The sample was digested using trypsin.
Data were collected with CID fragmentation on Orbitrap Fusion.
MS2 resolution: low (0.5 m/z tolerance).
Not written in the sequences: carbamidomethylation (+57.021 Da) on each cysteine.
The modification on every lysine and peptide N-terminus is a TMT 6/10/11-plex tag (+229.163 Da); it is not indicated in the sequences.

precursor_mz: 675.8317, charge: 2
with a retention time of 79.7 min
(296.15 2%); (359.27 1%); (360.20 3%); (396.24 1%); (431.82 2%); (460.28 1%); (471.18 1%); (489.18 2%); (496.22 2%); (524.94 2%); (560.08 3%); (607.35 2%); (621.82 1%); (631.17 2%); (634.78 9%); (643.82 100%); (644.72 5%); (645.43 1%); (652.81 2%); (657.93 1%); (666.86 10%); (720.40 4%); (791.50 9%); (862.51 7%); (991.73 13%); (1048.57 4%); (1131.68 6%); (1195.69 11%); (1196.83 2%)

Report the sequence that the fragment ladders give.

The precursor at m/z 675.8317 with charge 2+ has a neutral mass of 1349.649 Da.

y series, read from the C-terminus, starting from water plus a proton (19.018):
y 360.20: +341.18 = residues not identified by this step
y 489.18: +128.98 = E
y 560.08: +70.90 = A
The last y ion falls 790.58 short of MH+, which corresponds to residues not identified by this step

The b-ion series, read from the N-terminus, with a start of 1.007 (one proton):
b1 359.27: +358.26 = E with the terminal +229.16
b2 460.28: +101.01 = T
b3 607.35: +147.07 = F
b4 720.40: +113.05 = L/I
b5 791.50: +71.10 = A
b6 862.51: +71.01 = A
b7 991.73: +129.22 = E
b8 1048.57: +56.84 = G
b9 1195.69: +147.12 = tentatively F, or M(+15.99)
Remaining mass between the last b ion and MH+ - H2O: 136.96 = H

That gives ETFLAAEG<147.12>H; these steps do not settle the rest. Each L may be isoleucine.

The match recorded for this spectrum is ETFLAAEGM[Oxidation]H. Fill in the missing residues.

M[Oxidation] weighs 147.035, for the gap of 147.12.
Calculated mass 1349.649 Da; observed 1349.649 Da.

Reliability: firm, 99%
Fragment ions:
ion	m/z
b7	991.73
b9	1195.69
precursor-H2O²⁺	666.86
b5	791.50
b6	862.51
b4	720.40
b8	1048.57
y3	360.20
y5	560.08
y4	489.18
b3	607.35
b9 isotope	1196.83
y4-H2O	471.18
b1	359.27
b2	460.28